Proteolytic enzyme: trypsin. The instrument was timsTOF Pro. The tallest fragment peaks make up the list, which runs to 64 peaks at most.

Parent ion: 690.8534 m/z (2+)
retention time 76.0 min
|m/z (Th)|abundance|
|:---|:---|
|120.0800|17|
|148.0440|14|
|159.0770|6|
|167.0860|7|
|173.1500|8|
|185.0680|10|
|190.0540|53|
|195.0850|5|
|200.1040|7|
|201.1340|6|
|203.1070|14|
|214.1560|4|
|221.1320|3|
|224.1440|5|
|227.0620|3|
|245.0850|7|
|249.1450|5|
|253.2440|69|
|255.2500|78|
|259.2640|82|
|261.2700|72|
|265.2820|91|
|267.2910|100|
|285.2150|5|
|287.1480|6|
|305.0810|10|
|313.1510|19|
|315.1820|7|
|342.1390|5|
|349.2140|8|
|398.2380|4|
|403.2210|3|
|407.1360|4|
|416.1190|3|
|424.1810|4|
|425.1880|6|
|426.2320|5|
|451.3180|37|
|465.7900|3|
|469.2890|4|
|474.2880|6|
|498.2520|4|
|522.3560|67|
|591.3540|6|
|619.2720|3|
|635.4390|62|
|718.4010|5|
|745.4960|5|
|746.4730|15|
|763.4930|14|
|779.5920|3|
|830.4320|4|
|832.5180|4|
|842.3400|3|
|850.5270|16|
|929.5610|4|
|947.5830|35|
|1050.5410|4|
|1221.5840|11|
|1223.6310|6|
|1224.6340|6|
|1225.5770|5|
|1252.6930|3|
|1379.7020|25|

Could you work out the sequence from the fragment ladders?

Precursor m/z 690.8534 at 2+ works out to 1379.692 Da neutral mass.

The y series is read from the C-terminus and starts from water plus a proton (19.018):
y1 451.3180: +432.3002 = K(+304.21)
y2 522.3560: +71.0380 = A
y3 635.4390: +113.0830 = L/I
y4 763.4930: +128.0540 = Q
y5 850.5270: +87.0340 = S
y6 947.5830: +97.0560 = P
MH+ exceeds the last y ion by 433.12, corresponding to unidentified residues

The b series goes from the N-terminus, and its starting value is a proton (1.007):
b1 190.0540: +189.0467 = M(+15.99) with the terminal +42.01
b2 305.0810: +115.0270 = D

From b 305.0810, y 947.5830 and the neutral mass: 129.04 = E

We match the spectrum to (ac)-M(ox)DEPSQLAK(tmtpro), calculated mass 1379.693 Da. The steps do not tell L from I, so the letters chosen there are not shown by the ladders.

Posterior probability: 99%
Peak assignments:
y2 522.3560
y3 635.4390
b1 190.0540
y1 451.3180
y6 947.5830
int. PSQ 313.1510
y5 850.5270
y4-NH3 746.4730
y4 763.4930
b2 305.0810
y6++ 474.2880
int. PSQL 426.2320
y5-H2O 832.5180
y6-H2O 929.5610